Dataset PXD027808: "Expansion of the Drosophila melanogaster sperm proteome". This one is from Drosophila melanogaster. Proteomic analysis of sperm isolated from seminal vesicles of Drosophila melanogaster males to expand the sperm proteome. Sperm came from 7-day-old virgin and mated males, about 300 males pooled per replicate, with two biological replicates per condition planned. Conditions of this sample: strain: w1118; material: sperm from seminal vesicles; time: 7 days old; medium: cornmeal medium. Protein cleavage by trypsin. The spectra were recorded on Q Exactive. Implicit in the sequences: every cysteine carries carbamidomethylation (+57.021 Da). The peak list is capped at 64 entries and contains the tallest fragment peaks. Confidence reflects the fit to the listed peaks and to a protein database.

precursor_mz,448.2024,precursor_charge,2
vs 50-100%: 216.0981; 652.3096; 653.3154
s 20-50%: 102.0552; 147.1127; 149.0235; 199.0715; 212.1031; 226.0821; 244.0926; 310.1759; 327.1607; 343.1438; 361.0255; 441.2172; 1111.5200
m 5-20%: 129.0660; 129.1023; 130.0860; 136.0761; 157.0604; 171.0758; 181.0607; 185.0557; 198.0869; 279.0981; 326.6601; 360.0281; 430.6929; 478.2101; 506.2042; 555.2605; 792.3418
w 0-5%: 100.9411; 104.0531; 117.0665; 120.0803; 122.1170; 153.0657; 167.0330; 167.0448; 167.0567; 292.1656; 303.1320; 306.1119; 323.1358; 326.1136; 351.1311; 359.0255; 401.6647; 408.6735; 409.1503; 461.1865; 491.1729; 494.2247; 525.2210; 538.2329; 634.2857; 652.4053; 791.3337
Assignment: NEPNMYK
Confidence: 0.99
Other contenders: none in contention
Modified residues: none
Error: -0.3 ppm
Intensity explained: 48%
Backbone bonds with an ion: 5 of 6
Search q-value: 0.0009
Residues the ladder does not order: N1-E2
Interpreted peaks: 216.0981 [a2], 652.3096 [y5], 343.1438 [int. PNM], 226.0821 [b2-H2O], 102.0552 [E immonium], 147.1127 [y1], 441.2172 [y3], 310.1759 [y2], 244.0926 [b2], 129.1023 [y1-H2O], 130.0860 [y1-NH3], 136.0761 [Y immonium], 555.2605 [y4], 326.6601 [y5++], 506.2042 [int. PNMY], 538.2329 [y4-NH3], 323.1358 [b3-H2O], 292.1656 [y2-H2O], 104.0531 [M immonium], 409.1503 [int. NMY]